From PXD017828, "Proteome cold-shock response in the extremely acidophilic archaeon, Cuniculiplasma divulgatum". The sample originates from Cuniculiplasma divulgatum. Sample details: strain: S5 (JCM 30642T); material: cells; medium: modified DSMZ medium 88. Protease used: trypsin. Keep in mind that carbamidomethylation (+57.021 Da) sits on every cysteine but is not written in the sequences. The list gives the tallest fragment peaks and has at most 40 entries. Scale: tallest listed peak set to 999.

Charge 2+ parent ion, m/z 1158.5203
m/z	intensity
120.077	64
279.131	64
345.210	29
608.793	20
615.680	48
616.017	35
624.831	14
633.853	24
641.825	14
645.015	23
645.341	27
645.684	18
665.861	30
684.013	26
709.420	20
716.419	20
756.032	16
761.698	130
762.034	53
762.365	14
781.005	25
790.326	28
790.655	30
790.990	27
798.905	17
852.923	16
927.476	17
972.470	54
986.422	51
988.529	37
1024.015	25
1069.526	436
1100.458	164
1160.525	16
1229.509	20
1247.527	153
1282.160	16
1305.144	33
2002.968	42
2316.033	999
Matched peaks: [(345.210, "y_3"), (972.470, "y_8"), (1069.526, "y_9"), (986.422, "b_8"), (1100.458, "b_9"), (1247.527, "b_10"), (1229.509, "b_10-H2O"), (2316.033, "precursor")]
Putative peptide: YTDKDDTFNFPYSTFEPTK
Match probability: 0.90
Chemical formula: C107H146N22O36; Calculated monoisotopic mass: 2315.0270 Da; Error: -0.4 ppm; Bond coverage: 5 of 18; Protein: Succinyl-diaminopimelate desuccinylase (CPM_0812, A0A1N5U5H6); Residues: 236-254; Species: Cuniculiplasma divulgatum